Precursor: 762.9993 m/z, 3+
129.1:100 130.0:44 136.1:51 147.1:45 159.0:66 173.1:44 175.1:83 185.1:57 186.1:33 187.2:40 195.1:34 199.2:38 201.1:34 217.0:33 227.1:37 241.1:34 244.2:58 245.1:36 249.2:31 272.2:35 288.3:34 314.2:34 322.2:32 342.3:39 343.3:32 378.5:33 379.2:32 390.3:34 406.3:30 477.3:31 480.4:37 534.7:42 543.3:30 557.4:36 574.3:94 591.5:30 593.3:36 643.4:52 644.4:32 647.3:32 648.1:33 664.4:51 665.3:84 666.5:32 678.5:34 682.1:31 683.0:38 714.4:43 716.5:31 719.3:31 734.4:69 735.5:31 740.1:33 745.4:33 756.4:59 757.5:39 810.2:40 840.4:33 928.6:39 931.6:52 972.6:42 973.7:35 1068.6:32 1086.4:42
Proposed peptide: unknown
Measured neutral mass: 2285.976 Da

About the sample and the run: Material from Mus musculus was analysed. These spectra were measured on Orbitrap Fusion Lumos. Expect fragment mass errors of up to 0.5 m/z.